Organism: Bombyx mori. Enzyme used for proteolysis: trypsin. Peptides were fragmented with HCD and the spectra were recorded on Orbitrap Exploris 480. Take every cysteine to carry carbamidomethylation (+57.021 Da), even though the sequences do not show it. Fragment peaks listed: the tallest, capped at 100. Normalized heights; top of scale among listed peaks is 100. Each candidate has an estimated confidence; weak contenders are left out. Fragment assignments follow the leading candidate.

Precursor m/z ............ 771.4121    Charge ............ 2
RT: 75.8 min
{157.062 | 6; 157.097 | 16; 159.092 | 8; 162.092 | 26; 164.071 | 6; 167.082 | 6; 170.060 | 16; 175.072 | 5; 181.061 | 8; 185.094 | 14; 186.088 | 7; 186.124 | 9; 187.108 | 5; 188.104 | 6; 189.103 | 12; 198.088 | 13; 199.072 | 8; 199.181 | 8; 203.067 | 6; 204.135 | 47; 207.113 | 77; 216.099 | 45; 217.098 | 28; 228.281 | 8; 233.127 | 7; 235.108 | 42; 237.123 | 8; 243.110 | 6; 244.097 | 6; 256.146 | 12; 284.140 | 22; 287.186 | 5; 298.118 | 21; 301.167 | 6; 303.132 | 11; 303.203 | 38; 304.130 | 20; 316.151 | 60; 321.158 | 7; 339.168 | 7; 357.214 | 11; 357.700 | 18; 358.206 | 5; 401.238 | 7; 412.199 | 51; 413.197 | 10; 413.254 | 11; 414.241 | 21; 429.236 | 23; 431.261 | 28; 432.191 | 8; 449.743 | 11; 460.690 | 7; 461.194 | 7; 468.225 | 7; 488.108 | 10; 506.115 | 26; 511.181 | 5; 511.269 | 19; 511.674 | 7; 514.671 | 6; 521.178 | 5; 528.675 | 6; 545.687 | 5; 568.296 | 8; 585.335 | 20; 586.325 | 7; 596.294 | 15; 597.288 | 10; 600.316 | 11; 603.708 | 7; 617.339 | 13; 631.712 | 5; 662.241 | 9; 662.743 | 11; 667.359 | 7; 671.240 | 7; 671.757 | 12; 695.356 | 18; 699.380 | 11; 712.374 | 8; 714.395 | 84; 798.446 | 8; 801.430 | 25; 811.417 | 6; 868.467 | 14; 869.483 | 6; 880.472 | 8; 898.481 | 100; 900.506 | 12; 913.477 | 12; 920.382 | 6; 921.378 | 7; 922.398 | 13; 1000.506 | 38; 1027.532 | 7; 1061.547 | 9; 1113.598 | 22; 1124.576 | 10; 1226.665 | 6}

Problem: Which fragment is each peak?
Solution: 303.20 = y3 +GVK; 585.34 = y6 +PNA; 699.38 = y7 +N; 798.45 = y8 +V; 913.48 = y9 +N[Deamidated]; 1000.51 = y10 +S; 1113.60 = y11 +I; 1226.67 = y12 +I; 203.07 = b2 +SD; 316.15 = b3 +I; 429.24 = b4 +I; 357.21 = y4-NH3; 175.07 = a2; 401.24 = a4

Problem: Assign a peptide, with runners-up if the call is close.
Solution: SDIIISN[Deamidated]VNPNAGVK, 90% / SDIIISN[Deamidated]VNPNAVGK, 5%

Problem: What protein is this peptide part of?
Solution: Apolipophorins (A0A8R2AHC4), residues 192 to 206; it is shared, with other genes numbering 2.

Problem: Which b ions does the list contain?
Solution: b2, b3 and b4.